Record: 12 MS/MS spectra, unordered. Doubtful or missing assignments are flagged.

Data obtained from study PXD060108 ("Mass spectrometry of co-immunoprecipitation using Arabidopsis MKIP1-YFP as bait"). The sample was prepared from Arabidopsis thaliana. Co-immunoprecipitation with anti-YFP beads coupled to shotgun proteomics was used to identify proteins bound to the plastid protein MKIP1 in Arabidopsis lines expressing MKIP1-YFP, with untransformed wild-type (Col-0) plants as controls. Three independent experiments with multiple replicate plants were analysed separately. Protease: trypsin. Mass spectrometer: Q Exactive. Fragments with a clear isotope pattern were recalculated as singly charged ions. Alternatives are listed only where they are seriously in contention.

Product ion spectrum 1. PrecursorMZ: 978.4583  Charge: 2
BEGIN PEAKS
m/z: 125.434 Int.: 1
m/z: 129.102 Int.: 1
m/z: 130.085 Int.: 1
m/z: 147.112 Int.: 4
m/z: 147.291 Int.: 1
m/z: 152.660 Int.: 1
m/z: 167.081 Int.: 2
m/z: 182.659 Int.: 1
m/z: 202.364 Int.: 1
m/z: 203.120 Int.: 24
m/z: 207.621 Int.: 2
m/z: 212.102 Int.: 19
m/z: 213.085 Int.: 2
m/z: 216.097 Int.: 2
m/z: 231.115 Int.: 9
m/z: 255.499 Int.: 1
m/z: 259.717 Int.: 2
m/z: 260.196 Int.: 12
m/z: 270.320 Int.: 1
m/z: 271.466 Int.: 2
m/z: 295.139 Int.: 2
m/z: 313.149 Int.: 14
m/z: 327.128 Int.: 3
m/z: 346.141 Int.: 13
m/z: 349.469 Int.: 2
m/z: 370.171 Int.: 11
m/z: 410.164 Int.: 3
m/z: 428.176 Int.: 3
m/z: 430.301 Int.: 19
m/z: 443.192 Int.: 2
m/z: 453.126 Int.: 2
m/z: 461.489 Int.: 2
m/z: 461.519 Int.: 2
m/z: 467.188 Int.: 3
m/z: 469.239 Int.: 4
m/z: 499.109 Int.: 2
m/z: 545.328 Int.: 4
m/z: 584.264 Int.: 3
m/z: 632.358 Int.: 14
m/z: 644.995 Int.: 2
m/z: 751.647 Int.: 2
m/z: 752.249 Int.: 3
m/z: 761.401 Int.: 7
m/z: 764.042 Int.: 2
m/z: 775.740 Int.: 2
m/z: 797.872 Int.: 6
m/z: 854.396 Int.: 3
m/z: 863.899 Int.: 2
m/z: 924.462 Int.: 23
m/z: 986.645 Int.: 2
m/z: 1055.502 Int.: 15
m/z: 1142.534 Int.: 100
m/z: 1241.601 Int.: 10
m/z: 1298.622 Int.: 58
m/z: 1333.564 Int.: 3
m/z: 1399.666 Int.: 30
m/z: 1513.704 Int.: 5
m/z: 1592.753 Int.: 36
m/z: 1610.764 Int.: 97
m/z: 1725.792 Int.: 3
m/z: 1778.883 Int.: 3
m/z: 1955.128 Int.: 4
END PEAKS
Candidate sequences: {"MVDPNTGVSMYESDGIIK": "99%"}
Fragment ions:
1142.53 y10+
1610.76 y15+
1298.62 y12+
1592.75 y15-H2O+
1399.67 y13+
203.12 a2+
924.46 y8+
430.30 y4+
212.10 int(PN)
1055.50 y9+
632.36 y6+
313.15 int(PNT)
346.14 b3+
260.20 y2+
370.17 int(PNTG)
1241.60 y11+
231.12 b2+
761.40 y7+
1513.70 y14+
147.11 y1+
469.24 int(PNTGV)
545.33 y5+
428.18 int(DPNT)
327.13 int(DPN)
854.40 y16-H2O++
1725.79 y16+
213.09 int(DP)
216.10 int(NT)
295.14 int(PNT-H2O)
443.19 b4+
130.09 y1-NH3+
129.10 y1-H2O+

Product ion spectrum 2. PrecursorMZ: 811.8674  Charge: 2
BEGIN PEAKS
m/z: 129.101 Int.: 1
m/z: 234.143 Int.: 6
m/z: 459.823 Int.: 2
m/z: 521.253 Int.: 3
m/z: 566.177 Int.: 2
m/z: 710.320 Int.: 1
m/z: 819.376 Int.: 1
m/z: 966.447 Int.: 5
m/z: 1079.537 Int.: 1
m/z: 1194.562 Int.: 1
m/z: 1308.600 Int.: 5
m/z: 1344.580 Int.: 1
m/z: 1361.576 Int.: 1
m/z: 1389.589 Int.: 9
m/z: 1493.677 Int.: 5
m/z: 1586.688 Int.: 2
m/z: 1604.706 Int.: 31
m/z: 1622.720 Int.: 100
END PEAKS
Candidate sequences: {"EGQNDIFYITGESK + a sodium ion in place of a proton (+21.982 Da) (site open)": "90%"}
Fragment ions:
1622.72 precursor+
1389.59 b12+
234.14 y2+
1493.68 y13+
966.45 y8+
1308.60 y11+
1194.56 y10+
710.32 y12-NH3++
819.38 y7+
1079.54 y9+
129.10 y1-H2O+

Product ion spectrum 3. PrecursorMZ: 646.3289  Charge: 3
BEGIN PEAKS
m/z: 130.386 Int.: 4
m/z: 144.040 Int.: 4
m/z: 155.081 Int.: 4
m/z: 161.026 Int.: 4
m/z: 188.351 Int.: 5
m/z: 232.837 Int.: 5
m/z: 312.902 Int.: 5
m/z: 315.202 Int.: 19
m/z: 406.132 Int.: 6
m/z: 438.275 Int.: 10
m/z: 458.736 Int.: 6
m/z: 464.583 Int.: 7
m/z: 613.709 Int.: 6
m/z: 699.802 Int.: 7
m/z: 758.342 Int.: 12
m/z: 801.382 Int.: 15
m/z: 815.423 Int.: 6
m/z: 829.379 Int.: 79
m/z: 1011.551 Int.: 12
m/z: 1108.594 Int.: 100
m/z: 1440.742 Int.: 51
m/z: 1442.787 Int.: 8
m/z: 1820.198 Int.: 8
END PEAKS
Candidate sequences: {"GPGGDIPAAAPPAQTAEVPAK and a sodium ion in place of a proton (+21.982 Da), position not fixed by the fragments": "40%"}
Fragment ions:
1108.59 y11+
829.38 b10+
315.20 y3+
801.38 a10+
758.34 b9+
1011.55 y10+
406.13 b5+
155.08 b2+

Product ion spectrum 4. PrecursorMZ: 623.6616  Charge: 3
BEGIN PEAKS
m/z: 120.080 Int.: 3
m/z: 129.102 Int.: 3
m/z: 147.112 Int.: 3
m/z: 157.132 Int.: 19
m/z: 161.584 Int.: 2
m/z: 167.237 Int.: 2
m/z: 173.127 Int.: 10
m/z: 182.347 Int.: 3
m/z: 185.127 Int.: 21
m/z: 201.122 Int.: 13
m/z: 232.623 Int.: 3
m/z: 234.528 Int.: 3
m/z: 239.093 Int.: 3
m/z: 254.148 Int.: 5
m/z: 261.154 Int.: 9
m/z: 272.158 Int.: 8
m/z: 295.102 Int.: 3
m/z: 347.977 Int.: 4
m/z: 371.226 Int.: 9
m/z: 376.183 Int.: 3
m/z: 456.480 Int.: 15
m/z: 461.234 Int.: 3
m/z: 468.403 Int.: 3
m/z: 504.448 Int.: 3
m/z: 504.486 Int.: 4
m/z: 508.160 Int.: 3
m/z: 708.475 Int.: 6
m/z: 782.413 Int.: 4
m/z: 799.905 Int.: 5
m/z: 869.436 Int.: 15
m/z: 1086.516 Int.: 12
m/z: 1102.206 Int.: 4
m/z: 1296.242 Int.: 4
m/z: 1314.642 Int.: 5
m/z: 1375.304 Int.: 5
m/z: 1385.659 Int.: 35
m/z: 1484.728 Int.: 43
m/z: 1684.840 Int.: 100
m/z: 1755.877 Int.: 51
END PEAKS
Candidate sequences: {"IASLVADIFANTAVAENK + a sodium ion in place of a proton (+21.982 Da) (site open)": "90%"}
Fragment ions:
1684.84 y16+
1755.88 y17+
1484.73 y14+
1385.66 y13+
185.13 b2+
157.13 a2+
869.44 y17-H2O++
201.12 int(SL)
1086.52 y10+
173.13 int(SL-CO)
371.23 int(ASLV)
261.15 y2+
272.16 b3+
254.15 b3-H2O+
120.08 immonium F
147.11 y1+
376.18 int(DIF)
129.10 y1-H2O+

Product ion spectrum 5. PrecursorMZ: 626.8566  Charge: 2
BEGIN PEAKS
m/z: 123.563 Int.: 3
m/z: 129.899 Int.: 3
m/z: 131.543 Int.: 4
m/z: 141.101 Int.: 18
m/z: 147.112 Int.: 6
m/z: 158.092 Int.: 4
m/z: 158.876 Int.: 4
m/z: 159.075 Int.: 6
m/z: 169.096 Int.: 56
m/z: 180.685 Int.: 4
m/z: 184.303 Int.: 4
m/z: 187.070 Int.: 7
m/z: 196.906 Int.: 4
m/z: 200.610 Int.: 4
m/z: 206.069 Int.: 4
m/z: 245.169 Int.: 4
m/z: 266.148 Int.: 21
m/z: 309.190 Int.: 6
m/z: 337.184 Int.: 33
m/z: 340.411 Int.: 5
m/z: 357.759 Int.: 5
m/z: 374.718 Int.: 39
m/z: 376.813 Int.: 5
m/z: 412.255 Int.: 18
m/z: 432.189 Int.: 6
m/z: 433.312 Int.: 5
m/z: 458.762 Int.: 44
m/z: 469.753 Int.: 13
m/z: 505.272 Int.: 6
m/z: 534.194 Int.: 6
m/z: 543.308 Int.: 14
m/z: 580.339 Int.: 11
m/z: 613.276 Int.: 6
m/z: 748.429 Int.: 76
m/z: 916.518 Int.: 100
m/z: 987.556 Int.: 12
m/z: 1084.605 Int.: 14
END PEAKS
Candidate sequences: {"PAPAPAPAPAPAPK": "99%"}
Fragment ions:
916.52 y10+
748.43 y8+
169.10 b2+
458.76 y10++
374.72 y8++
337.18 b4+
266.15 b3+
141.10 a2+
412.26 y4+
1084.61 y12+
987.56 y11+
580.34 y6+
147.11 y1+
505.27 b6+
309.19 a4+

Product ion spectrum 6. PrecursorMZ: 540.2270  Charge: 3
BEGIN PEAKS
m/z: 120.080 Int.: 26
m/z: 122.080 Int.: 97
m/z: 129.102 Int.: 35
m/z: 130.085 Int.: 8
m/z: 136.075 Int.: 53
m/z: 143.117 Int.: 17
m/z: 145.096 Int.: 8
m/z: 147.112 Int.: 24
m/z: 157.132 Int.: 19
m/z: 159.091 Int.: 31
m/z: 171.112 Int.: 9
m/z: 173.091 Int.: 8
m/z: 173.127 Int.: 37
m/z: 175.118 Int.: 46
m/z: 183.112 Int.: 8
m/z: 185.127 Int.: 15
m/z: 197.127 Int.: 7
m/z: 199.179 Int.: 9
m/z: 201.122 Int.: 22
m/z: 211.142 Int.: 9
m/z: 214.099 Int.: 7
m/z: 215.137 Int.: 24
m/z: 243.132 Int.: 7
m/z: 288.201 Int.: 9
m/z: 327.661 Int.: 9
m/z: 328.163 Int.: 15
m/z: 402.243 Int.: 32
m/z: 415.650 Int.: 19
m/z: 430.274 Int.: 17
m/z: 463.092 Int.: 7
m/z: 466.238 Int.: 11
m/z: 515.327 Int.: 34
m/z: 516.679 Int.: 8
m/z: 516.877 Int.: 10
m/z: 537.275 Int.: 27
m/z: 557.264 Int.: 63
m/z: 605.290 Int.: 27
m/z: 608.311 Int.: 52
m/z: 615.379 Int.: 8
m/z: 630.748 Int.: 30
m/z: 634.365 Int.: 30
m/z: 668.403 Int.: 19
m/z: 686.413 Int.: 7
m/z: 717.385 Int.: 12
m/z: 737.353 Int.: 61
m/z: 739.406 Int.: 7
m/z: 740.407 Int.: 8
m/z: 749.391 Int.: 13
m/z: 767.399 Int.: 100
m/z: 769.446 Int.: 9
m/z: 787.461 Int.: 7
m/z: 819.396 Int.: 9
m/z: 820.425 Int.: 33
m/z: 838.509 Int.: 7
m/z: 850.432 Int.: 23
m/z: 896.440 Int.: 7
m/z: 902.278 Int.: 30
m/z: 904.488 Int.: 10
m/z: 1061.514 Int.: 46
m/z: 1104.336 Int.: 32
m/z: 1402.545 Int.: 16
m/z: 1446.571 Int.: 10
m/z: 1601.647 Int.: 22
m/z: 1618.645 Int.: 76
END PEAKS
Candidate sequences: {"ATWTDSSDSDILNR and a calcium ion in place of two protons (+37.947 Da), position not fixed by the fragments": "40%"}
Fragment ions:
1618.65 precursor+
175.12 y1+
515.33 y4+
402.24 y3+
1104.34 b10+
159.09 immonium W
630.75 y11++
902.28 b8+
717.39 y6+
1446.57 y12+
145.10 a2+
173.09 b2+

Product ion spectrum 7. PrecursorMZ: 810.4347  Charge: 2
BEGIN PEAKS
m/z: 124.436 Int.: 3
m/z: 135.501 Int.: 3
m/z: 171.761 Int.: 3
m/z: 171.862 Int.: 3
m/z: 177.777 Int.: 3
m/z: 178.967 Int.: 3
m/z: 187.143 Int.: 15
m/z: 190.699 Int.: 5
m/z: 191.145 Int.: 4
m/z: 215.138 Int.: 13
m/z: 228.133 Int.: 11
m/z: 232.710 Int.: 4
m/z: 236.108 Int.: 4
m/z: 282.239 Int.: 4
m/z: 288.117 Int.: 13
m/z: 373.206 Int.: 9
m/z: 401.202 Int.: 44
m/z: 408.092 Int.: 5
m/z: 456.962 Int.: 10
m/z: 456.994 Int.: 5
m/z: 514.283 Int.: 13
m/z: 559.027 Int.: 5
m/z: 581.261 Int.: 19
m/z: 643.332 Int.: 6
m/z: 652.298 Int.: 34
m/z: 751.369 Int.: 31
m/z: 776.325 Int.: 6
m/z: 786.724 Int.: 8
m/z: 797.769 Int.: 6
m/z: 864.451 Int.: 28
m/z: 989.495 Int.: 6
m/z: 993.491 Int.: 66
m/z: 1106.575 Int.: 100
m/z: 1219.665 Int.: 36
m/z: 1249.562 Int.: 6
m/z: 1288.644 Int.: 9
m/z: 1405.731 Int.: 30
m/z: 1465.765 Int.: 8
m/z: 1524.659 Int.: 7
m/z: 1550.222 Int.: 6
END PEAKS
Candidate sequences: unknown

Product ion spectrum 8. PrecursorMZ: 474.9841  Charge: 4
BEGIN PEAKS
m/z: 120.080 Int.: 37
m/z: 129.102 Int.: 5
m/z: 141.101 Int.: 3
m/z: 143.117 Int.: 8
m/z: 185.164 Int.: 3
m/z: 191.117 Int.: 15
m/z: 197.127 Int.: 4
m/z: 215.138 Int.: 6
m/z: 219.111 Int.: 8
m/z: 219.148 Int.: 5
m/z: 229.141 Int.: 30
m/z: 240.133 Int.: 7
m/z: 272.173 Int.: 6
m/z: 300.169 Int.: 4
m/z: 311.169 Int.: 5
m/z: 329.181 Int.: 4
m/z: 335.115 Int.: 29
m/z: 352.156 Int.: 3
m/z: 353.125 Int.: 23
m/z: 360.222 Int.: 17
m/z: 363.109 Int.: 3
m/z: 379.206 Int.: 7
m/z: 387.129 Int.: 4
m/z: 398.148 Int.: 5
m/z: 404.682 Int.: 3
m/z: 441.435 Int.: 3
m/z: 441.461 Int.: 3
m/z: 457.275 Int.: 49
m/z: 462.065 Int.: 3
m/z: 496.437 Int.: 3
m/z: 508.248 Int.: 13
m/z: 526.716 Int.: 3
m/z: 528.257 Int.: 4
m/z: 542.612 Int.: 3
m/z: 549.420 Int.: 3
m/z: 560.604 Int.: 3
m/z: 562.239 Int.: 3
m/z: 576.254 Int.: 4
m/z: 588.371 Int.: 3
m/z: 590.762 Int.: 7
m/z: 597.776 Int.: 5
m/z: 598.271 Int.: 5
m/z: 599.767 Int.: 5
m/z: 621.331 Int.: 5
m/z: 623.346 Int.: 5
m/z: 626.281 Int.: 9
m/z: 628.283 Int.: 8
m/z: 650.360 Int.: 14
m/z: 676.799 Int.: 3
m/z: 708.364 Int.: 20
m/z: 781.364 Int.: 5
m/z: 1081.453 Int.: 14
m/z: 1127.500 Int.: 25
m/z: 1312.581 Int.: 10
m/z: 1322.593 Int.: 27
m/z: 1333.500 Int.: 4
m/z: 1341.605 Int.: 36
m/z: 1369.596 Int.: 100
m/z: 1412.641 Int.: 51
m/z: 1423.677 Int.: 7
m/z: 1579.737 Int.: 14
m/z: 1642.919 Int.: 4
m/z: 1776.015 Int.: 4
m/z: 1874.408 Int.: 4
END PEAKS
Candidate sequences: {"FAVASVAAVSADAGGGAPAAAK plus a calcium ion in place of two protons (+37.947 Da), site not determined": "90%"}
Fragment ions:
1369.60 b16+
457.28 y5+
120.08 immonium F
1341.61 a16+
229.14 y5++
1322.59 y16+
1127.50 b12+
360.22 y4+
191.12 a2+
1579.74 y19+
1081.45 y13+
1312.58 b15+
626.28 y15++
219.11 b2+
590.76 y14++
240.13 int(APA)
129.10 y1-H2O+
311.17 int(APAA)
781.36 y19-H2O++
300.17 b3-H2O+
329.18 int(AVAS)

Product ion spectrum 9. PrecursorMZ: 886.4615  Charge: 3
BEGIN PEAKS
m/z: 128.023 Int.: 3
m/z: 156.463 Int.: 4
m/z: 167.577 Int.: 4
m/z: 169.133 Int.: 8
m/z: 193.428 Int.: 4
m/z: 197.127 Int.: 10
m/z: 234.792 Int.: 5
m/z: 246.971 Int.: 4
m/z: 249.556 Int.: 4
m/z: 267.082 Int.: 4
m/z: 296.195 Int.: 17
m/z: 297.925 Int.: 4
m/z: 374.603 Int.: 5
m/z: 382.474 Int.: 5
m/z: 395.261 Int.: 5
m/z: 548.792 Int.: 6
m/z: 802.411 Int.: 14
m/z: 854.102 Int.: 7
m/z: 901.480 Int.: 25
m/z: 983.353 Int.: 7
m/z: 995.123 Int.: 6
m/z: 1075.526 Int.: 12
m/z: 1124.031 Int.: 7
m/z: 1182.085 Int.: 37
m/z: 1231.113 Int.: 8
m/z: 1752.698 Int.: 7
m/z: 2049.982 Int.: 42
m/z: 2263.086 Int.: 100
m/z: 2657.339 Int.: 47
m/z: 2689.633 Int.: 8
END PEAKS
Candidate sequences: {"VPVVNVEAQELEAGLWVGQSAANVR with a sodium ion in place of a proton (+21.982 Da) (unlocalised)": "40%"}
Fragment ions:
2263.09 y21+
2657.34 precursor+
2049.98 y19+
901.48 y9+
296.20 b3+
802.41 y8+
197.13 b2+
1231.11 y23++
169.13 a2+
395.26 b4+

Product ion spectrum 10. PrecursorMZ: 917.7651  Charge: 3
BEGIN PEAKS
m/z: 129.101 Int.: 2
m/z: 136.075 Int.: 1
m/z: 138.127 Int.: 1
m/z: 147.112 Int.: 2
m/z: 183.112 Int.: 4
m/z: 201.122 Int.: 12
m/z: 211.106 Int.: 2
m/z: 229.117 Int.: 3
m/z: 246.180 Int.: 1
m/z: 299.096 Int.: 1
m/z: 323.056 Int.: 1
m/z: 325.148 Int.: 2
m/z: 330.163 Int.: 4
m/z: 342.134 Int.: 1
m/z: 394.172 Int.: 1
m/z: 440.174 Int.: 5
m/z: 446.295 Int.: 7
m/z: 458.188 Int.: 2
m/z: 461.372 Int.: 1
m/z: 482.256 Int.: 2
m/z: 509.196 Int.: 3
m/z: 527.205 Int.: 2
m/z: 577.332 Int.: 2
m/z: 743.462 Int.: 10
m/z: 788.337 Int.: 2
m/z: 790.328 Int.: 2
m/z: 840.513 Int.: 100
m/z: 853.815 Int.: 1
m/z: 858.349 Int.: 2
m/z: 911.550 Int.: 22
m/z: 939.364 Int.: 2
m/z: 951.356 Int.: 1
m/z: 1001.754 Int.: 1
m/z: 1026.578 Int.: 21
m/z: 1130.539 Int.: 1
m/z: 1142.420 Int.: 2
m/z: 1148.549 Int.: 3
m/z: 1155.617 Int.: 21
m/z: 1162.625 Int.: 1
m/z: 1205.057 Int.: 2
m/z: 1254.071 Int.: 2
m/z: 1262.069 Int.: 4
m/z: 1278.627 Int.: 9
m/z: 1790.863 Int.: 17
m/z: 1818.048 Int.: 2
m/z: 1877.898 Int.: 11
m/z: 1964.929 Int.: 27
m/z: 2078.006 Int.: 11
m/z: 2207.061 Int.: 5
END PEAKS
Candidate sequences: {"EVNDSELSSPSSDNLEDAPPSISLVK plus a sodium ion in place of a proton (+21.982 Da), site not determined": "90%"}
Fragment ions:
840.51 y8+
1964.93 y19+
911.55 y9+
1155.62 y11+
1026.58 y10+
1790.86 y17+
201.12 a2+
2078.01 y20+
1877.90 y18+
743.46 y7+
446.30 y4+
440.17 b4-H2O+
2207.06 y21+
1262.07 y24++
330.16 int(SEL)
229.12 b2+
325.15 b3-H2O+
211.11 b2-H2O+
482.26 int(PPSIS)
458.19 b4+
527.21 b5-H2O+
147.11 y1+
129.10 y1-H2O+
1205.06 y23++
246.18 y2+

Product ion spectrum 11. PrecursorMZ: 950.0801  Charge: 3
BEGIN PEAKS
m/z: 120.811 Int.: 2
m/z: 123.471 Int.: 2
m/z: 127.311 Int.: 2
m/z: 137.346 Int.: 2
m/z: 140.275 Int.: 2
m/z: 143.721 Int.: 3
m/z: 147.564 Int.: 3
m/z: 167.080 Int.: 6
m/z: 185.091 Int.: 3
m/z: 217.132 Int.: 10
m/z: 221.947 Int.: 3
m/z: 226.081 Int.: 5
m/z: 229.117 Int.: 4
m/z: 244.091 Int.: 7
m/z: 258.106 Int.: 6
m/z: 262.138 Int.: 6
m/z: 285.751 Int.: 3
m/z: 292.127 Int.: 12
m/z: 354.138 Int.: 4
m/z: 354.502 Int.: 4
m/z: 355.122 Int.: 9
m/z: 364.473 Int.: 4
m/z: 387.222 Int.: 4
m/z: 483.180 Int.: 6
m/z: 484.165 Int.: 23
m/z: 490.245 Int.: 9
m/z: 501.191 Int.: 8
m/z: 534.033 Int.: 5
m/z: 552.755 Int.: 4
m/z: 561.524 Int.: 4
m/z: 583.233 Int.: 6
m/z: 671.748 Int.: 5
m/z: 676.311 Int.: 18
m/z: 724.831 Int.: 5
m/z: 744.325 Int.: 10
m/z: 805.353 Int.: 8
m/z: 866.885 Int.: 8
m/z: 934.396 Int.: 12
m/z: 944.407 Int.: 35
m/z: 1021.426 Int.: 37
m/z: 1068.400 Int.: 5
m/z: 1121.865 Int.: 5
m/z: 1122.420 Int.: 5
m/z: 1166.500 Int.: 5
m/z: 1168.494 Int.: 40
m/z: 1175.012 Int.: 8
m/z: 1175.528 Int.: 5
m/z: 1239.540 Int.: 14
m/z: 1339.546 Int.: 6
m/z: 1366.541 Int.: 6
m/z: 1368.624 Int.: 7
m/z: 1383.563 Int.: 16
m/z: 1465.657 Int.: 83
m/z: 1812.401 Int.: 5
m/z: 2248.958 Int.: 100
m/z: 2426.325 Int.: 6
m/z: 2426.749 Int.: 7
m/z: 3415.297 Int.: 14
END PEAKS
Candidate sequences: {"QDQEVSTEEAPFPSLFSEEGEDLDK and a sodium ion in place of a proton (+21.982 Da), position not fixed by the fragments": "90%"}
Fragment ions:
2248.96 y20+
1465.66 y13+
1168.49 y10+
1021.43 y9+
944.41 precursor-NH3+++
484.17 b4-NH3+
676.31 y6+
1383.56 b12+
934.40 y8+
490.25 y4+
355.12 b3-NH3+
805.35 y7+
501.19 b4+
244.09 b2+
1368.62 y12+
583.23 b5-NH3+
1366.54 b12-NH3+
483.18 b4-H2O+
258.11 int(QE)
262.14 y2+
167.08 int(PS-H2O)
226.08 b2-H2O+
724.83 y13-NH3++
1122.42 b10-NH3+
1068.40 b9+
354.14 b3-H2O+
229.12 int(EV)
185.09 int(PS)

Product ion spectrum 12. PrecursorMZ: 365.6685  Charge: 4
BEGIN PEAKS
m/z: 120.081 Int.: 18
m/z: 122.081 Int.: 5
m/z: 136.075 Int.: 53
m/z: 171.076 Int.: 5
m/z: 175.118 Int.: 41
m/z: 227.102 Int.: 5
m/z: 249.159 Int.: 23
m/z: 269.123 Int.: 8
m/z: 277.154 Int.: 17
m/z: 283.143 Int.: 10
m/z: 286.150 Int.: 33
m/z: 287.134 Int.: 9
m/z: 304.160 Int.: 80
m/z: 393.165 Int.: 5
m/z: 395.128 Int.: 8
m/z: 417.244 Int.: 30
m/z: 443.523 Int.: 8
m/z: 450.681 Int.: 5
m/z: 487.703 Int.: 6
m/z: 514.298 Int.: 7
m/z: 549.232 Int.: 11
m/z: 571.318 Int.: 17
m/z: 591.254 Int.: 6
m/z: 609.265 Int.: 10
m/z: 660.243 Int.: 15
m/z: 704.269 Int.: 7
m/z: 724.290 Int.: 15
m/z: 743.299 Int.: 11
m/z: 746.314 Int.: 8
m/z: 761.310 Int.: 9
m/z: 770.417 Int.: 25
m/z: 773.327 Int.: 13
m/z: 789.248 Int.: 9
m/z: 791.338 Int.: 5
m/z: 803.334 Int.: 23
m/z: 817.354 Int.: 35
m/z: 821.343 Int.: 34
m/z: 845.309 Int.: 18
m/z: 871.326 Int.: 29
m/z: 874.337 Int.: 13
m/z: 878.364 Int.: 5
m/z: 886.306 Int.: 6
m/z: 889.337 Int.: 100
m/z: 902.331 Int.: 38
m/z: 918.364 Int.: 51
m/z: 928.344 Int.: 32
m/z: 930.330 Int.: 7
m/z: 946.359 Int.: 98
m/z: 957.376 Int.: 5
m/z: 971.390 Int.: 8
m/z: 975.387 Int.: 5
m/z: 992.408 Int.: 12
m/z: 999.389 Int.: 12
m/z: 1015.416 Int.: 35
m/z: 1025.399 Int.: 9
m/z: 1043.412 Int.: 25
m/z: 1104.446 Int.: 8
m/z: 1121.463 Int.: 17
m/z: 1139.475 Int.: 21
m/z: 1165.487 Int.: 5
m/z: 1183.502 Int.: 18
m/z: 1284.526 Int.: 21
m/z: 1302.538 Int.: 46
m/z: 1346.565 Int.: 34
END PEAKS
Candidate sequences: {"LYFNTPDGPLER with a calcium ion in place of two protons (+37.947 Da) (unlocalised)": "90%"}
Fragment ions:
889.34 b7+
946.36 b8+
304.16 y2+
136.08 immonium Y
918.36 a8+
175.12 y1+
1015.42 a9+
1346.57 y11+
821.34 y7+
286.15 y2-H2O+
928.34 b8-H2O+
417.24 y3+
871.33 b7-H2O+
1043.41 b9+
249.16 a2+
803.33 y7-H2O+
1139.48 b10-NH3+
1183.50 y10+
120.08 immonium F
277.15 b2+
571.32 y5+
724.29 y6+
1025.40 b9-H2O+
287.13 y2-NH3+
514.30 y4+
1165.49 y10-H2O+